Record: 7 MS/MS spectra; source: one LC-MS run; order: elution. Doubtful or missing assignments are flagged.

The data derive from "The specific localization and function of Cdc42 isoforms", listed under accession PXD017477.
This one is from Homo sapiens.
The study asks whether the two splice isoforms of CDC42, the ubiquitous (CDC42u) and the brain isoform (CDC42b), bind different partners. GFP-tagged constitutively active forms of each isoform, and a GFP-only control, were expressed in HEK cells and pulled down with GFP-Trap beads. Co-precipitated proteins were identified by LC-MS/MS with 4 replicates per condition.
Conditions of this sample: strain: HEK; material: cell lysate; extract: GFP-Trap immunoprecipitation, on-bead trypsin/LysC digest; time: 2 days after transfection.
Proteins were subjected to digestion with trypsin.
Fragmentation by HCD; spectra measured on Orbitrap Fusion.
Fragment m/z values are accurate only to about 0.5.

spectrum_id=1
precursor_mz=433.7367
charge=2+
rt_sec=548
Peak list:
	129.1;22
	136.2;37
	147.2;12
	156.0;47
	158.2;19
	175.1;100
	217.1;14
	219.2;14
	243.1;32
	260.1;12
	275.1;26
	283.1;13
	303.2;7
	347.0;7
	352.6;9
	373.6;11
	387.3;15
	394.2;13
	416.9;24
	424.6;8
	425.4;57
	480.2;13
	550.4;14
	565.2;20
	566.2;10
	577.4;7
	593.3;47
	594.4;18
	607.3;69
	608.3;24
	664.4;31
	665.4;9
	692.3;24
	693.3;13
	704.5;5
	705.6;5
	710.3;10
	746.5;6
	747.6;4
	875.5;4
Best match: CRGYLVR [90%]
Assigned peaks: y1 +R 175.1; y3 +LV 387.3; y4 +Y 550.4; y5 +G 607.3; b2 +CR 260.1; b4 +GY 480.2; b5 +L 593.3; b6 +V 692.3; y1-NH3 158.2; y6-NH3 746.5; b2-NH3 243.1; precursor-H2O(2+) 424.6; imm Y 136.2; b5 isotope 594.4; y5 isotope 608.3; b6 isotope 693.3

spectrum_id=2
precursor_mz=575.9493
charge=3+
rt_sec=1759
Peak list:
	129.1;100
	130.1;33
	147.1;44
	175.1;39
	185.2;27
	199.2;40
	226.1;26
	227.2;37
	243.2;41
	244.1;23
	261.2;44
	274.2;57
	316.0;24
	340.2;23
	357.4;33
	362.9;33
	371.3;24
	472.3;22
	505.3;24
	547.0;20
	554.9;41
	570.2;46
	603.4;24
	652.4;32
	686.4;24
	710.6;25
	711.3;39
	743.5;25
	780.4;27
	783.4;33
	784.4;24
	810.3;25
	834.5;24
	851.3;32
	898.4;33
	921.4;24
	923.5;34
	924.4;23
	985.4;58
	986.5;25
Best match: KNKEQLSDMM(ox)MINK [70%]; else KNKEQLSDMMM(ox)INK [25%]
Localization is not certain.
Organism: Homo sapiens
Assigned peaks for the leading candidate: y1 +K 147.1; y2 +N 261.2; y4 +MI 505.3; y5 +M(ox) 652.4; y6 +M 783.4; y7 +D 898.4; y8 +S 985.4; b2 +KN 243.2; b3 +K 371.3; y1-H2O 129.1; b2-NH3 226.1; b8(2+) or a4 472.3; precursor-H2O(3+) 570.2; y8 isotope 986.5

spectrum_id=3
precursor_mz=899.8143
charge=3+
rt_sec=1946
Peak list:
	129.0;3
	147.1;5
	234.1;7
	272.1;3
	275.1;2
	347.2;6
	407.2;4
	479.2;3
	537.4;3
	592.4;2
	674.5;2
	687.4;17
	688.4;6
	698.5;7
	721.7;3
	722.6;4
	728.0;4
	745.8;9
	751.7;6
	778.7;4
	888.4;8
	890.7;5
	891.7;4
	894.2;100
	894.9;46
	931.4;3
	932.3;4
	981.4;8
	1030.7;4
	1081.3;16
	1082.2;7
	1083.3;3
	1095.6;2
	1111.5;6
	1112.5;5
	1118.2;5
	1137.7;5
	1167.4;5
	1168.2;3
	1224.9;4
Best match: QGTHITVVSHSRPVGHCLEAAAVLSK [90%]
Organism: Homo sapiens
Assigned peaks: y1 +K 147.1; y2 +S 234.1; y3 +L 347.2; y18(2+) 931.4; y19(2+) +V 981.4; y20(2+) +V 1030.7; y20(3+) 687.4; y21(2+) +T 1081.3; y22(2+) +I 1137.7; b5 537.4; y1-H2O 129.0; b4-NH3 407.2; b22-H2O(3+) or b22-NH3(3+) 745.8; precursor-H2O(3+) 894.2

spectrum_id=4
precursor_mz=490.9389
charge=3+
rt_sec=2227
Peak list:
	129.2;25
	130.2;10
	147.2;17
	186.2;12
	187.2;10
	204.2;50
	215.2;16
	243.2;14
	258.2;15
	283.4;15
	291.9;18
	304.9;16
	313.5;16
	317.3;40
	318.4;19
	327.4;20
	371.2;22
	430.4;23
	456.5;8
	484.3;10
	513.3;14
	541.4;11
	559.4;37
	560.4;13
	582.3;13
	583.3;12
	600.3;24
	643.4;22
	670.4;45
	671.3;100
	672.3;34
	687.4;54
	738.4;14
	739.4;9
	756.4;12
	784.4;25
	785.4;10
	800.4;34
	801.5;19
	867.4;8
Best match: NGRGQSALQEILGK [99%]
Mods: none | Precursor error: -0.1 ppm | Organism: Homo sapiens
Assigned peaks: y1 +K 147.2; y2 +G 204.2; y3 +L 317.3; y4 +I 430.4; y5 +E 559.4; y6 +Q 687.4; y7 +L 800.4; b5 513.3; b6 +S 600.3; b7 +A 671.3; b8 +L 784.4; b9(2+) +Q 456.5; y1-H2O 129.2; y2-H2O 186.2; y5-H2O 541.4; b6-H2O 582.3; b7-H2O(2+) 327.4; y5 isotope 560.4; b7 isotope 672.3; b8 isotope 785.4; y7 isotope 801.5

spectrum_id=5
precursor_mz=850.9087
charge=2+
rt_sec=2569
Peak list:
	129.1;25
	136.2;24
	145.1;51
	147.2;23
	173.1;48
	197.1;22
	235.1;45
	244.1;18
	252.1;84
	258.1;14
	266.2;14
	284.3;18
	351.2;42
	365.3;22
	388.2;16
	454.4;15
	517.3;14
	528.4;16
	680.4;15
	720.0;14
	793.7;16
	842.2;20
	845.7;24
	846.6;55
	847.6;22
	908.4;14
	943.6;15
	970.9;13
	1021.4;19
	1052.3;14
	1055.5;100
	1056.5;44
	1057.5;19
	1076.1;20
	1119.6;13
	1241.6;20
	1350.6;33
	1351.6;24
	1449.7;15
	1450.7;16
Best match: NHVCQYYIYELQK [90%]
Organism: Homo sapiens
Assigned peaks: y1 +K 147.2; y3 +LQ 388.2; y4 +E 517.3; y5 +Y 680.4; y8 +YYI 1119.6; y10 +CQ 1350.6; y11 +V 1449.7; b2 +NH 252.1; b3 +V 351.2; b7 908.4; b8 +I 1021.4; y1-H2O 129.1; y2-NH3 258.1; b2-NH3 235.1; precursor-H2O(2+) 842.2; imm Y 136.2; y10 isotope 1351.6; y11 isotope 1450.7

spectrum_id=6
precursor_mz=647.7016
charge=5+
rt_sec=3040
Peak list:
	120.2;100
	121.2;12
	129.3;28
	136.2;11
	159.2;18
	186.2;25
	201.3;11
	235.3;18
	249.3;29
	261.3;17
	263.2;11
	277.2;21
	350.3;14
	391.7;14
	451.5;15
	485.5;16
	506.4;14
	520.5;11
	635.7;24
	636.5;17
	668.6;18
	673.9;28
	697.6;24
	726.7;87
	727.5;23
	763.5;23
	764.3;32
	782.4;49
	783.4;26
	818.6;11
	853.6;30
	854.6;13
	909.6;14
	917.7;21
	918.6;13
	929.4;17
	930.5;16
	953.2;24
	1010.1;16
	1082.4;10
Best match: SFESPEEVVVVWDNGTAANYRCSGAYDLR [60%]
Assigned peaks: y23(3+) 853.6; b2 +SF 235.3; y7-NH3 764.3; imm F 120.2; imm Y 136.2; imm W 159.2

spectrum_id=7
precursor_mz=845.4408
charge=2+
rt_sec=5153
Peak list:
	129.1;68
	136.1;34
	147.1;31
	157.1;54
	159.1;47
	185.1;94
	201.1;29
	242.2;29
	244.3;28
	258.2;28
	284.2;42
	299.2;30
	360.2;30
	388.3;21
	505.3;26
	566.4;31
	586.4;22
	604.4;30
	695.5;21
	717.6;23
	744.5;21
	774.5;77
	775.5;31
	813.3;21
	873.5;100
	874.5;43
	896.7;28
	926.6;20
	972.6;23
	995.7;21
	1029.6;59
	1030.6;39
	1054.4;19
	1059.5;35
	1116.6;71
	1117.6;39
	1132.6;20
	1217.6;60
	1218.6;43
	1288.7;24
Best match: AINCATSGVVGLVNCLR [90%]
Organism: Homo sapiens
Assigned peaks: y4 505.3; y5 +V 604.4; y6 +L 717.6; y7 +G 774.5; y8 +V 873.5; y9 +V 972.6; y10 +G 1029.6; y11 +S 1116.6; y12 +T 1217.6; y13 +A 1288.7; b2 +AI 185.1; b3 +N 299.2; y5-H2O 586.4; y15-H2O(2+) 744.5; a2 or y1-H2O 157.1; y7 isotope 775.5; y8 isotope 874.5; y10 isotope 1030.6; y11 isotope 1117.6; y12 isotope 1218.6